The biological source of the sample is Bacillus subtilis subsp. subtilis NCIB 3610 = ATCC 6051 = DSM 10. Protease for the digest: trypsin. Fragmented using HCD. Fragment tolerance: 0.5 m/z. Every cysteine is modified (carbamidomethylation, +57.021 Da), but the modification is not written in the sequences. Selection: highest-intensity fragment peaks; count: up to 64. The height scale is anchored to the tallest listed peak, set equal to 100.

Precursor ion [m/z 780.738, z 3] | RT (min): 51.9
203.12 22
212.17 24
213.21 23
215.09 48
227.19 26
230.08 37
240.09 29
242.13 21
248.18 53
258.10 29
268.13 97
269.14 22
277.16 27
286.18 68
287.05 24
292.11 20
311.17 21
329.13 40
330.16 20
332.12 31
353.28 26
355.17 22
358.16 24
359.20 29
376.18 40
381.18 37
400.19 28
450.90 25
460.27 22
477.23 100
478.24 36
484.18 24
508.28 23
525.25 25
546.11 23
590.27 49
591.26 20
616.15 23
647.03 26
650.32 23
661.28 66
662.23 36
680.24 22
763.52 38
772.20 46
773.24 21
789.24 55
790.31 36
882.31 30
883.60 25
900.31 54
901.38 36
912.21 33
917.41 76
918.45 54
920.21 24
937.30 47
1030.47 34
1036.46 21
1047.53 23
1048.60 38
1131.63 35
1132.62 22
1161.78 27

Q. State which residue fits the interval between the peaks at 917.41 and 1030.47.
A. Gap: 113.06 | Match: leucine or isoleucine (L/I) | Residue mass: 113.08

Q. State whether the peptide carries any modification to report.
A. No modification to report.

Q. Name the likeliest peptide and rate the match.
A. ALTISDESTYQTLQQALTQTK
Posterior probability: 99%

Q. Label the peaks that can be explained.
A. y2 (248.18); y3 (376.18); y4 (477.23); y5 (590.27); y6 (661.28); y8 (917.41); y9 (1030.47); y10 (1131.63); b3 (286.18); y3-18 (358.16); y3-17 (359.20); b3-18 (268.13); b4-18 (381.18); a3 (258.10); y4 isotope (478.24); y5 isotope (591.26); y6 isotope (662.23); y10 isotope (1132.62)

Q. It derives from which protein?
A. Uncharacterized protein YhaP (yhaP, O07523), residues 121 to 141.

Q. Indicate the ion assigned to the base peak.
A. m/z: 477.23 | Ion: y4 | Description: the last 4 residues (TQTK), charge 1+